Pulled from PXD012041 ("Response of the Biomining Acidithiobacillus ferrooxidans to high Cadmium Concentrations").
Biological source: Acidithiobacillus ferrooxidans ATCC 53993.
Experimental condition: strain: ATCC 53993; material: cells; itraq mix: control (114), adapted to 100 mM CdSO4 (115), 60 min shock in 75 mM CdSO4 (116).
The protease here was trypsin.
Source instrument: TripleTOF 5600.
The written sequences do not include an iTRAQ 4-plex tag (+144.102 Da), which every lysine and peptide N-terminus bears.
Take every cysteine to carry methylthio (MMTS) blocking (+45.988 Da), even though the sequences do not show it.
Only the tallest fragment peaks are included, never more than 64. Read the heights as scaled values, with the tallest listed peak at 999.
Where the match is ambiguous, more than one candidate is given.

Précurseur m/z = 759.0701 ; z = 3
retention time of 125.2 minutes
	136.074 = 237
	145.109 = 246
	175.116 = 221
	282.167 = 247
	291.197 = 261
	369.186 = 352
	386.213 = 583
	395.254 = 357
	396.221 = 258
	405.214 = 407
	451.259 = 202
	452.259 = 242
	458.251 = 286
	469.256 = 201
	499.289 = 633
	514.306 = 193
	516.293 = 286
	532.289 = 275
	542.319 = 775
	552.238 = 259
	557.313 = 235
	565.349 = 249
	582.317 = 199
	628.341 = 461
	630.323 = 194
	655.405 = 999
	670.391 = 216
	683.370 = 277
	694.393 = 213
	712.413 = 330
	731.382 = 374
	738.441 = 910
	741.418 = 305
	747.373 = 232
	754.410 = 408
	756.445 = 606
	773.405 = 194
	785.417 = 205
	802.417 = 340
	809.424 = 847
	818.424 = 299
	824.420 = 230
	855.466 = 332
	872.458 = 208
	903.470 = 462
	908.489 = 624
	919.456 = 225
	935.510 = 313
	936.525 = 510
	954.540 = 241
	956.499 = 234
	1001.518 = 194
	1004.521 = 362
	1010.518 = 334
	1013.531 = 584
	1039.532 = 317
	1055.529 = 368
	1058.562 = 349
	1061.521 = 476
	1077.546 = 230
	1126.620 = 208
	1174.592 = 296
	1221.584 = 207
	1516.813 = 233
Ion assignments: 175.116 = y1 +R, 516.293 = y4 +PML, 630.323 = y5 +N, 731.382 = y6 +T, 802.417 = y7 +A, 903.470 = y8 +T, 1004.521 = y9 +T, 1061.521 = y10 +G, 282.167 = b1 +H, 395.254 = b2 +L, 542.319 = b3 +F, 655.405 = b4 +I, 756.445 = b5 +T, 954.540 = b7 +PT, 738.441 = b5-H2O, 936.525 = b7-H2O, 145.109 = whole tag
Ranking: {"HLFITPTM[+15.9949]LGTTATNPMLR": "95%"}
Mods: oxidation on M8
Elemental formula: C98[13C]3H167N26[15N]O28S2
Intensity explained: 34%
Order not shown by the fragments: P6-T7, M8-L9, P16-L18